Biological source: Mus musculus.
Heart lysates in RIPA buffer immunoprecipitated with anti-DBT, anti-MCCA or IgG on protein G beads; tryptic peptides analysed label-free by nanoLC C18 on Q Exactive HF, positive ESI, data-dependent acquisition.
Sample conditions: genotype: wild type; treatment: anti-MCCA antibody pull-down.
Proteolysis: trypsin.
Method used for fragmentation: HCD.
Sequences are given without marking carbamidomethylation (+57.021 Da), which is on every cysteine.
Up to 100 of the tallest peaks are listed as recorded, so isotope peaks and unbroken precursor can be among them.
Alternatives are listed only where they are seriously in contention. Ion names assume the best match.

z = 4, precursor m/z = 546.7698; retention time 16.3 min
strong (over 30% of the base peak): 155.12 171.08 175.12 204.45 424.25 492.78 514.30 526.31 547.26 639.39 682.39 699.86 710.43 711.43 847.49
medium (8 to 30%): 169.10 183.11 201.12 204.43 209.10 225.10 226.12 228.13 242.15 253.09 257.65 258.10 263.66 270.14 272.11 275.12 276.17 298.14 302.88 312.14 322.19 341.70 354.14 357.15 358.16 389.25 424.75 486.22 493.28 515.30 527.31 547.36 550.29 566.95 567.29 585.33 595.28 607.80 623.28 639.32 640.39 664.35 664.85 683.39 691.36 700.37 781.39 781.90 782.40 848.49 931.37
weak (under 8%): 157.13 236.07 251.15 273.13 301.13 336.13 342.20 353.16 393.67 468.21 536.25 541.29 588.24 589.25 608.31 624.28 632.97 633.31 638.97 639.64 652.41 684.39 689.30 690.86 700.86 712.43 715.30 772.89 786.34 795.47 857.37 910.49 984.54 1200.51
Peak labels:
b2: 171.08
y1: 175.12
int. VT-H2O: 183.11
int. VT: 201.12
int. HA: 209.10
int. DH-CO: 225.10
a3: 242.15
int. LH: 251.15
int. DH: 253.09
y4++: 263.66
b3: 270.14
int. HY-CO: 273.13
int. HH: 275.12
y2: 276.17
int. HY: 301.13
b6++: 312.14
int. HAL: 322.19
int. TDH-H2O: 336.13
int. TDH: 354.14
y3: 389.25
b7++: 393.67
y7++: 424.25
y7++ iso1: 424.75
b5-H2O: 468.21
b5: 486.22
y8++: 492.78
y8++ iso1: 493.28
y4: 526.31
y4 iso1: 527.31
y9-H2O++: 541.29
y9++: 550.29
y14+++: 566.95
y14+++ iso1: 567.29
a6: 595.28
y10++: 607.80
y10++ iso1: 608.31
b6: 623.28
b6 iso1: 624.28
y16+++: 638.97
y5: 639.39
y5 iso1: 640.39
y11++: 664.35
y11++ iso1: 664.85
y12-H2O++: 690.86
y12-NH3++: 691.36
y12++: 699.86
y12++ iso1: 700.37
y12++ iso2: 700.86
y6: 710.43
y6 iso1: 711.43
y6 iso2: 712.43
y13-NH3++: 772.89
y13++: 781.39
y13++ iso1: 781.90
y13++ iso2: 782.40
b7: 786.34
y7: 847.49
y7 iso1: 848.49
b8: 857.37
y8: 984.54
b11: 1200.51
Proposed peptides:
#1 (+26)-SGVTDHYALDDHHALHLTR | medium
Observed mass: 2183.050 Da